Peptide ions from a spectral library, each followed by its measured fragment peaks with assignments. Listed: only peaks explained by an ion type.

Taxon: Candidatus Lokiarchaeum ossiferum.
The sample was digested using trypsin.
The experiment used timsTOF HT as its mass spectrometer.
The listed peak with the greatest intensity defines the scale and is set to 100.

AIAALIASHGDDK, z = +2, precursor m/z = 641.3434
256.16	7	b(3)
262.14	5	y(2)
327.20	25	b(4)
369.25	14	internal IAAL
412.29	6	a(5)
421.70	7	y(8)++
434.19	6	y(4)
440.28	11	b(5)
478.25	6	y(9)++
549.28	37	y(11)++
571.25	14	y(5)
597.32	7	y(12)-NH3++
605.82	8	y(12)++
658.28	15	y(6)
729.32	92	y(7)
842.40	100	y(8)
955.48	48	y(9)
1008.52	6	y(10)-H2O
1020.55	6	b(11)
1026.52	31	y(10)
1079.56	5	y(11)-H2O
1097.56	45	y(11)
How sure: secure